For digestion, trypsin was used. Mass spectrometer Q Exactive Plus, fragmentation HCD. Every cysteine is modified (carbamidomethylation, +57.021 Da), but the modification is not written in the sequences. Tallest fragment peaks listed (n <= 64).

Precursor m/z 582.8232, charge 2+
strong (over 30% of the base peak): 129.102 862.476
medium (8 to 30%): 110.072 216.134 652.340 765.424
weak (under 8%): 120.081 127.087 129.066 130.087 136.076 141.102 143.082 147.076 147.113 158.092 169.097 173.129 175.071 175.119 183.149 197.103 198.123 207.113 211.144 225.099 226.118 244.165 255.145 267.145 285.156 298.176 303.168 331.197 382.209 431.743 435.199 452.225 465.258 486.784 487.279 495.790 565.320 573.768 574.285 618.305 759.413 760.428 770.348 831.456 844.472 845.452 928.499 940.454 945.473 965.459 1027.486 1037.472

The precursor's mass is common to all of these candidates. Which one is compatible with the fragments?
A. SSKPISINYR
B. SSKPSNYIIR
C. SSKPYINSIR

A, that is, SSKPISINYR. Totals of matched b and y ions: 9 for A, 7 for B and 7 for C.

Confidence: 99%
Peak identities: y_1 175.119; y_3 452.225; y_5 652.340; y_6 765.424; y_7 862.476; y_7²⁺ 431.743; y_8²⁺ 495.790; b_2 175.071; b_3 303.168; y_1-NH3 158.092; y_3-NH3 435.199; y_7-H2O 844.472; y_7-NH3 845.452; y_8-H2O²⁺ 486.784; y_8-NH3²⁺ 487.279; b_3-H2O 285.156; b_4-H2O 382.209; a_2 147.076; internal-PI-CO 183.149; internal-SK-H2O 198.123; internal-PI 211.144; internal-SK 216.134; internal-PIS 298.176; Y immonium 136.076